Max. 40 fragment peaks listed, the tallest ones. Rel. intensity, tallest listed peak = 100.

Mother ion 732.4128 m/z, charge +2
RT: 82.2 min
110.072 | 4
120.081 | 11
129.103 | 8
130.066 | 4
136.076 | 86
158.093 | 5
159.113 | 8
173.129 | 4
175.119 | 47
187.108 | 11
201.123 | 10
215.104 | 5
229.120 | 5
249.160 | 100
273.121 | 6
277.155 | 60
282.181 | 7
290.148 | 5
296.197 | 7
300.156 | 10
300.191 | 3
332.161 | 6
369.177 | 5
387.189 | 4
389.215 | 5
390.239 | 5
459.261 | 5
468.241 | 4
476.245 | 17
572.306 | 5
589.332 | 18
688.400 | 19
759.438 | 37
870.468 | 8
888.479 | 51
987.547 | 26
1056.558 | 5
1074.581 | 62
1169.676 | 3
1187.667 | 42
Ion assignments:
ion	m/z
imm Y	136.08
y_1-17	158.09
internal SV-28	159.11
internal LS-28	173.13
y_1	175.12
internal SV	187.11
internal LS	201.12
internal VD	215.10
internal VE	229.12
a_2	249.16
y_2-17	273.12
b_2	277.16
internal LSV-18	282.18
y_2	290.15
internal VEA	300.16
internal LSV	300.19
internal SVEA	387.19
y_3	389.22
b_3	390.24
b_4-18	459.26
y_4	476.25
y_5-17	572.31
y_5	589.33
y_6	688.40
y_7	759.44
y_8-18	870.47
y_8	888.48
y_9	987.55
y_10	1074.58
y_11	1187.67
Sequence: YLLSVEAVLSVDR
Chance of being right: 0.99
Mods: none
Molecular formula: C66H110N16O21
Theoretical neutral mass: 1462.8031 Da
Precursor mass error: +5.4 ppm
Intensity explained: 92%
Cleavages seen: 11 of 12
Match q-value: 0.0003
From protein: DNA-directed RNA polymerase subunit beta' (rpoC, A0A1I7ND08)
Protein positions: 1092-1104
Order not fixed by the main ion series: Y1-L2

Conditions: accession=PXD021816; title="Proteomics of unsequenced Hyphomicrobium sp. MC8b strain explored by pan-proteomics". Sampled organism(s): Hyphomicrobium sp. MC8b. Cell pellets lysed in LDS buffer with bead beating; short SDS-PAGE, single gel band in-gel trypsin digestion; nanoLC C18 90-min gradient on Q Exactive HF, Top20 data-dependent HCD, label-free quantification. Experimental condition: strain: MC8b; material: cells; medium: mineral minimal medium; time: exponential phase; genome: PRJEB40967. Digestion enzyme: trypsin. Mass spectrometer: Q Exactive HF.